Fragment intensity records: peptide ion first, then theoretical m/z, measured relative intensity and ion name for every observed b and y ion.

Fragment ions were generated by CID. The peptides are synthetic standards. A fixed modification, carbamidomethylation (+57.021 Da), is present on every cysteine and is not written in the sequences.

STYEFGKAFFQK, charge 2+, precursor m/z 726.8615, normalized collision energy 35
{275.171, 64} "y2"
{352.150, 39} "b3"
{384.724, 8} "y6²⁺"
{407.193, 3} "b7²⁺"
{422.240, 223} "y3"
{481.193, 167} "b4"
{486.769, 123} "y8²⁺"
{516.245, 8} "b9²⁺"
{551.290, 225} "y9²⁺"
{569.308, 283} "y4"
{589.779, 19} "b10²⁺"
{628.261, 78} "b5"
{632.822, 1000} "y10²⁺"
{640.345, 503} "y5"
{683.346, 127} "y11²⁺"
{685.283, 46} "b6"
{768.440, 157} "y6"
{813.378, 59} "b7"
{825.462, 745} "y7"
{884.415, 164} "b8"
{972.530, 767} "y8"
{1031.483, 211} "b9"
{1101.573, 218} "y9"
{1178.552, 188} "b10"
{1264.636, 124} "y10"
{1306.610, 149} "b11"
{1365.684, 2} "y11"

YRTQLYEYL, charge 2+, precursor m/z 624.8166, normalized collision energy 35
{275.143, 8} "b4²⁺"
{295.165, 271} "y2"
{320.172, 33} "b2"
{413.216, 8} "b6²⁺"
{421.219, 11} "b3"
{424.208, 71} "y3"
{477.738, 92} "b7²⁺"
{543.285, 2} "y8²⁺"
{549.278, 54} "b4"
{559.269, 1000} "b8²⁺"
{587.271, 134} "y4"
{662.362, 232} "b5"
{700.355, 29} "y5"
{825.425, 260} "b6"
{828.414, 5} "y6"
{929.461, 32} "y7"
{954.468, 521} "b7"
{1085.563, 2} "y8"
{1117.531, 105} "b8"

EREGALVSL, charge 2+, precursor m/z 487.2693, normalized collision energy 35
{219.134, 721} "y2"
{272.130, 2} "b5²⁺"
{286.151, 16} "b2"
{318.202, 113} "y3"
{328.672, 6} "b6²⁺"
{378.206, 77} "b7²⁺"
{415.194, 6} "b3"
{421.722, 308} "b8²⁺"
{431.286, 46} "y4"
{472.215, 9} "b4"
{502.324, 5} "y5"
{543.252, 48} "b5"
{559.345, 3} "y6"
{656.336, 150} "b6"
{688.388, 20} "y7"
{755.405, 1000} "b7"
{842.437, 112} "b8"
{844.489, 1} "y8"